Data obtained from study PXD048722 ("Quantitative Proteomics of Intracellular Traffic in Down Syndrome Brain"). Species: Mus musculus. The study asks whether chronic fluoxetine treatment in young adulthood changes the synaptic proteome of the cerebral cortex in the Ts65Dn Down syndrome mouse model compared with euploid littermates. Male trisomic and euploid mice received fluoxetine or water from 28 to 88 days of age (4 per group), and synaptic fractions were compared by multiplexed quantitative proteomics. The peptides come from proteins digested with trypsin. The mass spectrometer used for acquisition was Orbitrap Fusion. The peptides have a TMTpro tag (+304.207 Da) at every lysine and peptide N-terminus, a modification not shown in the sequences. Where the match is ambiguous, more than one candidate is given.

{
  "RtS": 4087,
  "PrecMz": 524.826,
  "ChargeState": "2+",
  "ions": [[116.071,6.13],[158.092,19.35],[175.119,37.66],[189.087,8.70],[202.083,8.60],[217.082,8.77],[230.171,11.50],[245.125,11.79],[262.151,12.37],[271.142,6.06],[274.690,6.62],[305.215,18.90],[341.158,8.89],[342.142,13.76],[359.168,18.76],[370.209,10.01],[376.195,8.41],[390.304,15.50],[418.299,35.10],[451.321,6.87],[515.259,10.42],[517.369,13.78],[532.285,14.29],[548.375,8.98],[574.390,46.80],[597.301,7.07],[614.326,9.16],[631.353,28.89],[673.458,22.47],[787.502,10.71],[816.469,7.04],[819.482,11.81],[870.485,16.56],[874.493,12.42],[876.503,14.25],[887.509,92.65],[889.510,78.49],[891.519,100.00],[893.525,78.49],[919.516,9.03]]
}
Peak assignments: 175.119 = y1 +R; 262.151 = y2 +S; 376.195 = y3 +N; 532.285 = y5 +GV; 631.353 = y6 +V; 418.299 = b1 +I; 517.369 = b2 +V; 574.390 = b3 +G; 673.458 = b4 +V; 787.502 = b5 +N; 158.092 = y1-NH3; 245.125 = y2-NH3; 359.168 = y3-NH3; 515.259 = y5-NH3; 614.326 = y6-NH3; 390.304 = a1; 271.142 = internal GVN; 370.209 = internal VGVN; 305.215 = whole tag
Possible identities:
1) IVGVNSR - confident, 99%
Modified residues: only the fixed ones
Chemical formula: C39[13C]7H82N12[15N]2O13
Calculated monoisotopic mass: 1047.6361 Da
Bond coverage: 6 of 6
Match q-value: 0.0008
Protein's organism: Mus musculus
Observed mass: 1047.637 Da
Residues the ladder does not order: none